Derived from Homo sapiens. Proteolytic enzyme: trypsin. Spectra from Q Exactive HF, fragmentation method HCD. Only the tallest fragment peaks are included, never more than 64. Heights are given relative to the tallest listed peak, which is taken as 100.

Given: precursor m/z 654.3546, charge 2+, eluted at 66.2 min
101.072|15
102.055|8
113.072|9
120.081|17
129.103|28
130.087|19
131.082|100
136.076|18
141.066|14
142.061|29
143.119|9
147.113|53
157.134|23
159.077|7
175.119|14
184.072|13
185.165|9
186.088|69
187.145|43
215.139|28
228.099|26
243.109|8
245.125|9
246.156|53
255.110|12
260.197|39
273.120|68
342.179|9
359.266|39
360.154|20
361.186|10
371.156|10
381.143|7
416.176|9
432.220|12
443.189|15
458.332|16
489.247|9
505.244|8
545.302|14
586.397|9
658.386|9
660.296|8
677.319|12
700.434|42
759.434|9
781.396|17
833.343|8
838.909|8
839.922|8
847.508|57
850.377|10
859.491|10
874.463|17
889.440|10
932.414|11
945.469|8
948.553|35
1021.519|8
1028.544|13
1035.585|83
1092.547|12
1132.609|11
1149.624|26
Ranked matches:
- (+57.02)-TNSTFNQVVLK, probability 0.85
Precursor mass error: +5.0 ppm | Intensity explained: 57% | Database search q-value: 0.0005 | Source protein: Large ribosomal subunit protein eL18 (RPL18, Q07020) | Position in protein: 39-49 | Precursor neutral mass: 1306.695 Da | Order not fixed by the main ion series: none
Annotation:
101.072|15 Q immonium
102.055|8 ?
113.072|9 ?
120.081|17 F immonium
129.103|28 y1-H2O
130.087|19 y1-NH3
131.082|100 a1
136.076|18 ?
141.066|14 ?
142.061|29 ?
143.119|9 ?
147.113|53 y1
157.134|23 ?
159.077|7 b1
175.119|14 ?
184.072|13 ?
185.165|9 ?
186.088|69 ?
187.145|43 ?
215.139|28 ?
228.099|26 ?
243.109|8 internal NQ
245.125|9 a2
246.156|53 ?
255.110|12 b2-H2O
260.197|39 y2
273.120|68 b2
342.179|9 internal NQV
359.266|39 y3
360.154|20 b3
361.186|10 ?
371.156|10 ?
381.143|7 ?
416.176|9 ?
432.220|12 ?
443.189|15 b4-H2O
458.332|16 y4
489.247|9 internal FNQV
505.244|8 ?
545.302|14 ?
586.397|9 y5
658.386|9 ?
660.296|8 ?
677.319|12 ?
700.434|42 y6
759.434|9 ?
781.396|17 ?
833.343|8 b7-NH3
838.909|8 ?
839.922|8 ?
847.508|57 y7
850.377|10 b7
859.491|10 ?
874.463|17 ?
889.440|10 ?
932.414|11 b8-NH3
945.469|8 ?
948.553|35 y8
1021.519|8 ?
1028.544|13 ?
1035.585|83 y9
1092.547|12 ?
1132.609|11 y10-NH3
1149.624|26 y10